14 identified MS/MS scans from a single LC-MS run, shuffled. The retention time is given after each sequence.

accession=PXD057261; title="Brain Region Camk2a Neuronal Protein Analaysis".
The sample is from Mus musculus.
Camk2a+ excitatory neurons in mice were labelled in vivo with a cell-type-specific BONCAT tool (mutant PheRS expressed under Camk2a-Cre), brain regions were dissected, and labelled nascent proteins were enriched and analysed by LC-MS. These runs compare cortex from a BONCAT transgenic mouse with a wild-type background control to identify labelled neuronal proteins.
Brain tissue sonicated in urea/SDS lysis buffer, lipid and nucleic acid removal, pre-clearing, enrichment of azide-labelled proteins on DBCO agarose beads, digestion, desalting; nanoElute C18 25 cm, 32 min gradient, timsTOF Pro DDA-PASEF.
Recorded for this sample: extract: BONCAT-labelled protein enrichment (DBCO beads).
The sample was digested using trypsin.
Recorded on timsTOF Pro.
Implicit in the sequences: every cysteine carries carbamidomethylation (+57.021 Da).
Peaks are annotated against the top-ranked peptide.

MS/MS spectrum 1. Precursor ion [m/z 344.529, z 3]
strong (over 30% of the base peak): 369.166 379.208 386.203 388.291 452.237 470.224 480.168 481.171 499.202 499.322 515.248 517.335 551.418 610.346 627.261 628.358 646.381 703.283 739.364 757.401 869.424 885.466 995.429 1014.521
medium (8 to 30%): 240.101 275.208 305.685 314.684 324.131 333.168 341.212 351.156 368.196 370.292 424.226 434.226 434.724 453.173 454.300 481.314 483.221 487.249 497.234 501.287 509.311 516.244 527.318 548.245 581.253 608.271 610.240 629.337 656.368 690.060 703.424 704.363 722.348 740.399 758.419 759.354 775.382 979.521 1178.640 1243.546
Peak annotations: y2+ +KK at 275.208, y3+ +L at 388.291, y4+ +E at 517.335, y5+ +E at 646.381, y7++ +EQ at 452.237, b3+ +KEQ at 386.203, b4+ +E at 515.248, b7+ +ELK at 885.466, y4-H2O+ at 499.322, y5-H2O+ at 628.358, y5-H2O++ at 314.684, y6-NH3+ at 757.401, y6-NH3++ at 379.208, b3-H2O+ at 368.196, b4-H2O+ at 497.234, b5-NH3+ at 627.261, b6-H2O+ at 739.364, b7-H2O++ at 434.226, b7-NH3++ at 434.724, a4+ at 487.249
Likeliest peptide: KEQEELKK (prob. 99%)
Retention time: 4.5 min

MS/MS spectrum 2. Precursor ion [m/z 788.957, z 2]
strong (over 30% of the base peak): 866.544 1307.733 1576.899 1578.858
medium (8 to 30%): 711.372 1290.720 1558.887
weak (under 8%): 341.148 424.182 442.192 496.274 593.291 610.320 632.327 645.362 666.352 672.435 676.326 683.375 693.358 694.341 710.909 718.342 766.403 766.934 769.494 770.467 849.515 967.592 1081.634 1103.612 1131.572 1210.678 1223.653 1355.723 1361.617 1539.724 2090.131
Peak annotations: y6+ at 672.435, y7+ +P at 769.494, y8+ +P at 866.544, y9+ +T at 967.592, y10+ +N at 1081.634, y11+ +E at 1210.678, y12+ +P at 1307.733, y13++ +L at 710.909, b5+ at 496.274, b6+ +N at 610.320, b7+ +T at 711.372, y8-NH3+ at 849.515, y12-NH3+ at 1290.720, y12-H2O++ at 645.362, b6-NH3+ at 593.291, b7-H2O+ at 693.358, b7-NH3+ at 694.341, a7+ at 683.375, precursor+ at 1576.899, internal-PEN at 341.148, internal-PENT at 442.192
Likeliest peptide: VGLPENTPPGTLLLR (prob. 99%)
Retention time: 24.0 min

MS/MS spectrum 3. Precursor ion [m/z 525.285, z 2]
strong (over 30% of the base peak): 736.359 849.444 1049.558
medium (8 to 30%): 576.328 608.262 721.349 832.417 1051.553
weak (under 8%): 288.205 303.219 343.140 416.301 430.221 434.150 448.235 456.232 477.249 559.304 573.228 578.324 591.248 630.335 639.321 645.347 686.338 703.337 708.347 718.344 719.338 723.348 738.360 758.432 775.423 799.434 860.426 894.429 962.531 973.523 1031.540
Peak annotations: y2+ +RK at 303.219, y3+ +L at 416.301, y4+ +C at 576.328, y5+ +C at 736.359, y6+ +L at 849.444, y7+ +I at 962.531, y4-NH3+ at 559.304, y5-NH3+ at 719.338, y6-NH3+ at 832.417, b4-H2O+ at 456.232, precursor+ at 1049.558, internal-CLR at 430.221
Likeliest peptide: SILCCLRK (prob. 99%)
Retention time: 12.0 min

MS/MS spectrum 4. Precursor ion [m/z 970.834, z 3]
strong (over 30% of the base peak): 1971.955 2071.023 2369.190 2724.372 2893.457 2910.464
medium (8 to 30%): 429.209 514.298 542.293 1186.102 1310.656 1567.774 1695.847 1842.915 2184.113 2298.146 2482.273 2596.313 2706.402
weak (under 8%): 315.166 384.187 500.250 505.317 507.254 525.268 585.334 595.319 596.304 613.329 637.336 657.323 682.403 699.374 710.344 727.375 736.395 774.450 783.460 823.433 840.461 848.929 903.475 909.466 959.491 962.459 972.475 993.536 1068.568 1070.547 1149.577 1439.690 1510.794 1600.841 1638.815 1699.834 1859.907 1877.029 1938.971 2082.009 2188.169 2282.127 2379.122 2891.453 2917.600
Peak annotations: y7+ at 774.450, y11+ at 1310.656, y12+ +E at 1439.690, y13+ +K at 1567.774, y14+ +A at 1638.815, y15+ +G at 1695.847, y16+ +F at 1842.915, y17+ +E at 1971.955, y18+ +V at 2071.023, y19+ +L at 2184.113, y20+ +N at 2298.146, y20++ at 1149.577, y21+ +A at 2369.190, y22+ +L at 2482.273, y23+ +N at 2596.313, y24+ +Q at 2724.372, b3+ +SVQ at 315.166, b4+ +N at 429.209, b5+ +L at 542.293, b6+ +A at 613.329, b7+ +N at 727.375, b8+ +L at 840.461, b10+ +VE at 1068.568, b14++ at 736.395, b15+ +E at 1600.841, b5-NH3+ at 525.268, b6-H2O+ at 595.319, b6-NH3+ at 596.304, b7-NH3+ at 710.344, b8-NH3+ at 823.433, a5+ at 514.298, a6+ at 585.334, a7+ at 699.374, precursor+ at 2910.464
Likeliest peptide: SVQNLANLVEFGAKEPYM(ox)EGVNPFIK (prob. 99%)
Retention time: 28.5 min

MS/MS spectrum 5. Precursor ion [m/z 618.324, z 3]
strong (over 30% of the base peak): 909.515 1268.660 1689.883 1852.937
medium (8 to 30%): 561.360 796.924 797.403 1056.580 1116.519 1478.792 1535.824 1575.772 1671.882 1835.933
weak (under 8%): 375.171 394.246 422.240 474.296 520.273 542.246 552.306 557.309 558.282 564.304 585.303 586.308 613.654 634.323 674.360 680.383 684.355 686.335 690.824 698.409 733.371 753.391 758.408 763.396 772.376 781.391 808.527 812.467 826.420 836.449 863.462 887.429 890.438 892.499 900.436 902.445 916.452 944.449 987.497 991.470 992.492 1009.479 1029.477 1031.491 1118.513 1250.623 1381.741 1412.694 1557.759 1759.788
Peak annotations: y5+ at 561.360, y6+ +H at 698.409, y7+ +N at 812.467, y8+ +P at 909.515, y9+ +F at 1056.580, y10++ +D at 586.308, y11+ +P at 1268.660, y12+ +L at 1381.741, y13+ +P at 1478.792, y14+ +G at 1535.824, y15++ +G at 796.924, y16+ +P at 1689.883, b4+ at 375.171, b6+ +PL at 585.303, b9+ +PDF at 944.449, y8-NH3+ at 892.499, y9-NH3++ at 520.273, y16-H2O+ at 1671.882, y16-H2O++ at 836.449, b15-H2O+ at 1575.772, a6+ at 557.309, a9+ at 916.452, internal-PGGPL at 422.240
Likeliest peptide: YPGGPLPDFPNHSLTLK (prob. 99%)
Retention time: 21.9 min

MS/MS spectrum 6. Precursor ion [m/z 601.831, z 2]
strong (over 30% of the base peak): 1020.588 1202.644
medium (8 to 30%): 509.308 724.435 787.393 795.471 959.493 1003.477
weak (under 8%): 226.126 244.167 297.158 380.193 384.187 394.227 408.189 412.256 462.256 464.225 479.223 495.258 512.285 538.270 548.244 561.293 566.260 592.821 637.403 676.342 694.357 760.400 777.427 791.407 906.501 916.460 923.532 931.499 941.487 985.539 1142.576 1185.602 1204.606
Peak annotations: y2+ +PK at 244.167, y4+ +PA at 412.256, y5+ +P at 509.308, y6+ +K at 637.403, y7+ +S at 724.435, y8+ +A at 795.471, y9+ +Q at 923.532, y10+ +P at 1020.588, b4+ at 408.189, b5+ +A at 479.223, b6+ +S at 566.260, b7+ +K at 694.357, b8+ +P at 791.407, b10+ +PA at 959.493, y9-NH3+ at 906.501, b6-H2O+ at 548.244, b7-H2O+ at 676.342, b10-H2O+ at 941.487, a4+ at 380.193, a10+ at 931.499, precursor-H2O++ at 592.821, internal-APQ at 297.158, internal-PQAS at 384.187, internal-PQASK at 512.285
Likeliest peptide: (pyro)-QAPQASKPPAPK (prob. 99%)
Retention time: 7.7 min

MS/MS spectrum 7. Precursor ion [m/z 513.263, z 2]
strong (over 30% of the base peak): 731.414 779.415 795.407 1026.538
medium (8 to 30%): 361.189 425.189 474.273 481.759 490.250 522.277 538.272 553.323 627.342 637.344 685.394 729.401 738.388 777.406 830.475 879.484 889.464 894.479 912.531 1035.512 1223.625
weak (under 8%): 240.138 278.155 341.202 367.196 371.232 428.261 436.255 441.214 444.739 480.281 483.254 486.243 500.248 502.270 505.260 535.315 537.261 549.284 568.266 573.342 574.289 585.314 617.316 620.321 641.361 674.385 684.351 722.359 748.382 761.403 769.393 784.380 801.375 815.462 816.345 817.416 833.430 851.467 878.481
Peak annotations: y2+ +MK at 278.155, y3+ +M(ox) at 425.189, y4+ +I at 538.272, y5+ +V at 637.344, y6+ +T at 738.388, y7+ +G at 795.407, y8+ +V at 894.479, b7+ at 748.382, y4-CH4SO+ at 474.273, y5-CH4SO+ at 573.342, y5-NH3+ at 620.321, y6-NH3++ at 361.189, y7-CH4SO+ at 731.414, y7-H2O+ at 777.406, y8-CH4SO+ at 830.475, internal-GTVI at 371.232
Likeliest peptide: MVGTVIM(ox)MK (prob. 85%); alternatively MVGTVIMM(ox)K (prob. 10%)
The peaks do not settle the modification site.
Retention time: 15.8 min

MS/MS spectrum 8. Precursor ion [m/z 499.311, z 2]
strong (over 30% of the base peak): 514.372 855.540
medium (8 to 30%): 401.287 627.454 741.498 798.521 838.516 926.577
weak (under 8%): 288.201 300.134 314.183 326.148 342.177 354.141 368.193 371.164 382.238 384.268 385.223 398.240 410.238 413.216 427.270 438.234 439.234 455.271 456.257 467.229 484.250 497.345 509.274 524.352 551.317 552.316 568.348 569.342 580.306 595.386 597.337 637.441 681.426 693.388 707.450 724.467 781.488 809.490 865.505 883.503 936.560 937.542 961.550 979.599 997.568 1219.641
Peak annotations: y2+ +LR at 288.201, y3+ +I at 401.287, y4+ +L at 514.372, y5+ +L at 627.454, y6+ +N at 741.498, y7+ +G at 798.521, y8+ +G at 855.540, y9+ +A at 926.577, b5+ at 371.164, b6+ +L at 484.250, b7+ +L at 597.337, y4-NH3+ at 497.345, y6-NH3+ at 724.467, y7-NH3+ at 781.488, y8-NH3+ at 838.516, b5-NH3+ at 354.141, b6-NH3+ at 467.229, b7-NH3+ at 580.306, b8-NH3+ at 693.388, a6+ at 456.257, a7+ at 569.342, internal-GGNL at 342.177, internal-GNLL at 398.240
Likeliest peptide: AAGGNLLILR (prob. 99%)
Retention time: 20.1 min

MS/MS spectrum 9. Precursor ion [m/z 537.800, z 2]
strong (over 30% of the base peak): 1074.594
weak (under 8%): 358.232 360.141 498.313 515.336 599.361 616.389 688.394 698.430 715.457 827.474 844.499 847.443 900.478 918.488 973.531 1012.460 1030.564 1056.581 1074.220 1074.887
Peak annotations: y4+ at 515.336, y5+ +T at 616.389, y6+ +V at 715.457, y6++ at 358.232, y7+ +E at 844.499, b3+ +TEE at 360.141, b8+ at 900.478, y4-NH3+ at 498.313, y5-NH3+ at 599.361, y6-NH3+ at 698.430, y7-NH3+ at 827.474, precursor+ at 1074.594
Likeliest peptide: TEEVTALRR (prob. 99%)
Retention time: 8.1 min

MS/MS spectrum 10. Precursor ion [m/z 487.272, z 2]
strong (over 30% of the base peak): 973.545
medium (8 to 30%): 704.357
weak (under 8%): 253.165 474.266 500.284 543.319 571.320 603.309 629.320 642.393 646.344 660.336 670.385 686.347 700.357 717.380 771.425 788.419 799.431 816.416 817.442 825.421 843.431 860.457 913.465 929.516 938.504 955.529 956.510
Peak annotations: y4+ at 474.266, y5+ +E at 603.309, y6+ +T at 704.357, y7+ +R at 860.457, b4+ at 500.284, b5+ +A at 571.320, b6+ +V at 670.385, b7+ +E at 799.431, y6-H2O+ at 686.347, y7-NH3+ at 843.431, b2-NH3+ at 253.165, a6+ at 642.393, precursor+ at 973.545
Likeliest peptide: LRTEAVER (prob. 99%)
Retention time: 6.5 min

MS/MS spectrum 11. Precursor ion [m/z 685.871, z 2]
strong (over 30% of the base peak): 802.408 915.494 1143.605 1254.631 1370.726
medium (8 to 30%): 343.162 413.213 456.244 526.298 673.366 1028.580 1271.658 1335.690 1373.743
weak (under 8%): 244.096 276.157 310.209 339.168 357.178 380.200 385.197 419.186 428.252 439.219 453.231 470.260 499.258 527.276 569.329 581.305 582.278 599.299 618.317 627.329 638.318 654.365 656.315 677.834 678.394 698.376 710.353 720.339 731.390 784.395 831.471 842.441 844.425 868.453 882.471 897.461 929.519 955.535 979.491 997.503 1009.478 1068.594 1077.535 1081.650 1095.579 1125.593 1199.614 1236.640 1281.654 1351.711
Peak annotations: y2+ +EK at 276.157, y3+ +H at 413.213, y4+ +L at 526.298, y5+ +F at 673.366, y6+ +E at 802.408, y7+ +L at 915.494, y8+ +L at 1028.580, y9+ +D at 1143.605, y10+ +Q at 1271.658, b3+ +VQD at 343.162, b4+ +L at 456.244, b5+ +L at 569.329, b6+ +E at 698.376, b9+ +FLH at 1095.579, y6-H2O+ at 784.395, y9-H2O+ at 1125.593, y10-NH3+ at 1254.631, y10-H2O++ at 627.329, b4-NH3+ at 439.219, a4+ at 428.252, precursor+ at 1370.726, internal-QDL at 357.178, internal-QDLL at 470.260
Likeliest peptide: VQDLLEFLHEK (prob. 99%)
Retention time: 24.5 min

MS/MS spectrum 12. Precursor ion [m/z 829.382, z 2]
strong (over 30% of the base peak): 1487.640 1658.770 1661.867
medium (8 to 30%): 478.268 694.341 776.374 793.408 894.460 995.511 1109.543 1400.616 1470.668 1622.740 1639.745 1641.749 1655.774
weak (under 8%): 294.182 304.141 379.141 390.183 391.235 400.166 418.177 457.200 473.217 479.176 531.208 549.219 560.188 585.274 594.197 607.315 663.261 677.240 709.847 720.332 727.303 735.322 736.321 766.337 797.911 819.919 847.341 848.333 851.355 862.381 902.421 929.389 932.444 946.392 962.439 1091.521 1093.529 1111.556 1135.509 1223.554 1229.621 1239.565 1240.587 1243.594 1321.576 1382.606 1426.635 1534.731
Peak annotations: y2+ +FK at 294.182, y3+ +P at 391.235, y4+ +S at 478.268, y5+ +E at 607.315, y6+ +S at 694.341, y7+ +V at 793.408, y8+ +T at 894.460, y9+ +T at 995.511, y10+ +N at 1109.543, y11+ +M at 1240.587, y12+ +C at 1400.616, y13+ +S at 1487.640, b4+ at 418.177, b5+ +M at 549.219, b6+ +N at 663.261, y7-NH3+ at 776.374, y10-H2O+ at 1091.521, y11-NH3+ at 1223.554, y12-H2O+ at 1382.606, y13-H2O++ at 735.322, b4-H2O+ at 400.166, b5-H2O+ at 531.208, b8-H2O+ at 847.341, b8-NH3+ at 848.333, a4+ at 390.183
Likeliest peptide: GISCMNTTVSESPFK (prob. 99%)
Retention time: 17.6 min

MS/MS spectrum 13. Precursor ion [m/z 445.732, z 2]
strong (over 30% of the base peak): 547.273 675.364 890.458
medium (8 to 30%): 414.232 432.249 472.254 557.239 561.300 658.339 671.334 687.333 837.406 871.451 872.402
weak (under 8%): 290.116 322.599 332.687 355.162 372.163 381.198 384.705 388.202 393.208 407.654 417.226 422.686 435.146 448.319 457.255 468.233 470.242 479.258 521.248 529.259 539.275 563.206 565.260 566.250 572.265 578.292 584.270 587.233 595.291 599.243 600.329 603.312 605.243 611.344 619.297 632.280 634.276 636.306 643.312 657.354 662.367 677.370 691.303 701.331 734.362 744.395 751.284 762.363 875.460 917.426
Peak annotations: y4+ at 432.249, y5+ +D at 547.273, y6+ +K at 675.364, b6+ at 687.333, y4-H2O+ at 414.232, y5-H2O+ at 529.259, y6-H2O+ at 657.354, y6-NH3+ at 658.339, y7-H2O++ at 393.208, precursor+ at 890.458
Likeliest peptide: SQKDIDGK (prob. 95%)
Retention time: 2.9 min

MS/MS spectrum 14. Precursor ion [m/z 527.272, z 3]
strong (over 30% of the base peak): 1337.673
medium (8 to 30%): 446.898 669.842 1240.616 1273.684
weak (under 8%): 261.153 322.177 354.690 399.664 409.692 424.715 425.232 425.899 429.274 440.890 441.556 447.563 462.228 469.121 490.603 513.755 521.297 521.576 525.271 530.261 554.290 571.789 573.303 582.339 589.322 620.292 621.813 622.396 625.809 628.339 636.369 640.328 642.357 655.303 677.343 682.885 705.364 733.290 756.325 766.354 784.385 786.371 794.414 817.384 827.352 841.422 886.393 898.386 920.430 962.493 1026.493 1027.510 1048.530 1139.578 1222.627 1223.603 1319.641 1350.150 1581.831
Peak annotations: y2+ +NK at 261.153, y7+ at 898.386, y8+ +K at 1026.493, y8++ at 513.755, y9+ +L at 1139.578, y10+ +T at 1240.616, y11+ +P at 1337.673, b9++ at 530.261, b11+ +FL at 1319.641, y6-NH3+ at 766.354, y8-CH4SO+ at 962.493, y10-H2O+ at 1222.627, y10-NH3+ at 1223.603, b3-H2O+ at 322.177
Likeliest peptide: ELPTLKDM(ox)DFLNK (prob. 99%)
Retention time: 19.0 min